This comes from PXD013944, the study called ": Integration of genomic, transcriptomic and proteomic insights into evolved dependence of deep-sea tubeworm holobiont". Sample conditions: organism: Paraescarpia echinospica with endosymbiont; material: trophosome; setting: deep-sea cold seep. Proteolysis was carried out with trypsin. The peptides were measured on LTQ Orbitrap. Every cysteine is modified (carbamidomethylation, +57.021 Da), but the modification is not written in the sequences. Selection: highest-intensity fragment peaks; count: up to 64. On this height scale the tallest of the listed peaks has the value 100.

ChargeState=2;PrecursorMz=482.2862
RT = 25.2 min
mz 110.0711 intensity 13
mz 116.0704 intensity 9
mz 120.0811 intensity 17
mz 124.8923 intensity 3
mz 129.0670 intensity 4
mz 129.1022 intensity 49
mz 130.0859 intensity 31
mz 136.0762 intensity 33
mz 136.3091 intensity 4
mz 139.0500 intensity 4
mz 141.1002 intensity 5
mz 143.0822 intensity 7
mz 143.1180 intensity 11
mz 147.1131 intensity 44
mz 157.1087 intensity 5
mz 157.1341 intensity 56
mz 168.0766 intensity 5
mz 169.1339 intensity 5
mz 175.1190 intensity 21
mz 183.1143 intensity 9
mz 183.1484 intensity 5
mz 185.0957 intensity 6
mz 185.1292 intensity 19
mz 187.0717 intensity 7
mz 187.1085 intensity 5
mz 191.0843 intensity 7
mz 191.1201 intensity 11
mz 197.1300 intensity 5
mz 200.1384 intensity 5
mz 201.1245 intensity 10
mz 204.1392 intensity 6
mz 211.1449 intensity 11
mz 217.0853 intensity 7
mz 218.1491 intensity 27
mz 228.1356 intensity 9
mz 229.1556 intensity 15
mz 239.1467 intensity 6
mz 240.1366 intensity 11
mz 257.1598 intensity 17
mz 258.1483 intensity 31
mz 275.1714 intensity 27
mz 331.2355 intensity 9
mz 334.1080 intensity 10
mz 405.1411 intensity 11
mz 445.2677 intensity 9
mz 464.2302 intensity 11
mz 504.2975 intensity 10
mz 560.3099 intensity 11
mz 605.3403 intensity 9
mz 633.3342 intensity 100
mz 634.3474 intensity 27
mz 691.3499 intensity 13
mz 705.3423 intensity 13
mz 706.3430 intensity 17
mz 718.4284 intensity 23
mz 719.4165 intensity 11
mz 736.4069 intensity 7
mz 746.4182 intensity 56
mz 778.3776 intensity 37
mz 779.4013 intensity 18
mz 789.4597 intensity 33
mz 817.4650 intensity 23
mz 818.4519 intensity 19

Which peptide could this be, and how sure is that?
RFTVELAK (fairly high, 90%)

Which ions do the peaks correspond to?
147.1131 y1 | 218.1491 y2 | 331.2355 y3 | 504.2975 b4 | 633.3342 b5 | 746.4182 b6 | 817.4650 b7 | 129.1022 y1-18 | 130.0859 y1-17 | 200.1384 y2-18 | 201.1245 y2-17 | 789.4597 y7-18 | 605.3403 a5 | 718.4284 a6 | 120.0811 imm(F)

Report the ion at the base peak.
The peak at m/z 633.3342 is b5: the first 5 residues (RFTVE), charge 1+.

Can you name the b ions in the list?
b4, b5, b6 and b7.